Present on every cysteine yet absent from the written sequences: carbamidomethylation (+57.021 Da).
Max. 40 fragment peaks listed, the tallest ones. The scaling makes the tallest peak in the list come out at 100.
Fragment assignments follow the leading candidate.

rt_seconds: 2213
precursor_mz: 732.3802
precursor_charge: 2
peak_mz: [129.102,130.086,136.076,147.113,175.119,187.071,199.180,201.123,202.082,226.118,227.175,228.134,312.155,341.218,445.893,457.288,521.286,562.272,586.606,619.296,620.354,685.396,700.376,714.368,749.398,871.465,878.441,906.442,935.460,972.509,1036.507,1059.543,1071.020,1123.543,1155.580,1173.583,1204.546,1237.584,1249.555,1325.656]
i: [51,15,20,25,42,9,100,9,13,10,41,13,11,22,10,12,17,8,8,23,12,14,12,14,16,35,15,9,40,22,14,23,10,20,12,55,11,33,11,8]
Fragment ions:
m/z 147.11: y1 +K
m/z 521.29: y4 +AM[Oxidation]R
m/z 620.35: y5 +V
m/z 749.40: y6 +E
m/z 878.44: y7 +E
m/z 935.46: y8 +G
m/z 1036.51: y9 +T
m/z 1123.54: y10 +S
m/z 562.27: y10++
m/z 1237.58: y11 +N
m/z 619.30: y11++
m/z 227.18: b2 +LI
m/z 341.22: b3 +N
m/z 129.10: y1-H2O
m/z 130.09: y1-NH3
m/z 457.29: y4-CH4SO
m/z 685.40: y6-CH4SO
m/z 871.47: y8-CH4SO
m/z 972.51: y9-CH4SO
m/z 1059.54: y10-CH4SO
m/z 1173.58: y11-CH4SO
m/z 199.18: a2
m/z 700.38: precursor-CH4SO++
m/z 187.07: int. GE
m/z 202.08: int. NS
m/z 228.13: int. IN
Call: LINSTGEEVAM[Oxidation]RK (confidence 0.99)
Molecular formula: C60H106N18O22S
Theoretical neutral mass: 1462.7450 Da
Precursor mass error: +0.6 ppm
Protein match: Prelamin-A/C (LMNA, P02545)
Position in protein: 530-542
Protein's organism: Homo sapiens
Precursor neutral mass: 1462.746 Da
Order not fixed by the main ion series: A10-R12

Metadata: Sample origin: Homo sapiens. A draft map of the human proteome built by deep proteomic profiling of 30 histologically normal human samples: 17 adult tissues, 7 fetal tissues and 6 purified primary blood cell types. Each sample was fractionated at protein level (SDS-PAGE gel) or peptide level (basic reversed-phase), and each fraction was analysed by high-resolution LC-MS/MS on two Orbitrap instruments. Recorded for this sample: clinical group: histologically normal; time: adult; material: testis; extract: SDS-PAGE gel protein fractionation; method: gel fractionation, LTQ Orbitrap Elite; fraction: 10. Fragmentation method: HCD.